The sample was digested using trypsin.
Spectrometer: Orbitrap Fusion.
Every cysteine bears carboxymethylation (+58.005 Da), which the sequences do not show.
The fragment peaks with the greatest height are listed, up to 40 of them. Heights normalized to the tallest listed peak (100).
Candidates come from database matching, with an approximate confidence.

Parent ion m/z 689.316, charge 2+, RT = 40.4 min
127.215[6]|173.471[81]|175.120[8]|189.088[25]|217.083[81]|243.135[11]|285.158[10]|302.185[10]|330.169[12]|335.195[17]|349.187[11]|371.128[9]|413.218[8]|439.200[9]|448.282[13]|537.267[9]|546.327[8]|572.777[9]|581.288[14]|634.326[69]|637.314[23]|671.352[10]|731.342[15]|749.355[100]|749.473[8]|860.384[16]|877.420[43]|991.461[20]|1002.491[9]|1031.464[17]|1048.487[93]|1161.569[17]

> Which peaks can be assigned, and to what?
- 175.120: y1 +R
- 349.187: y3 +SS
- 537.267: y5 +ST
- 634.326: y6 +P
- 749.355: y7 +S[Formyl]
- 877.420: y8 +Q
- 439.200: y8 2+
- 991.461: y9 +N
- 1048.487: y10 +G
- 1161.569: y11 +L
- 581.288: y11 2+
- 217.083: b2 +SE
- 330.169: b3 +L
- 731.342: y7-H2O
- 860.384: y8-NH3
- 1031.464: y10-NH3
- 572.777: y11-NH3 2+
- 189.088: a2
- 243.135: int(EL)
- 285.158: int(LGN)
- 413.218: int(LGNQ)

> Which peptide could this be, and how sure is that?
SELGNQS[Formyl]PSTSSR
Probability correct: 90%

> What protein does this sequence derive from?
Torsin-1A-interacting protein 1 (TOR1AIP1, Q5JTV8), residues 309 to 321.

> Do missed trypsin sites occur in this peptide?
It has none.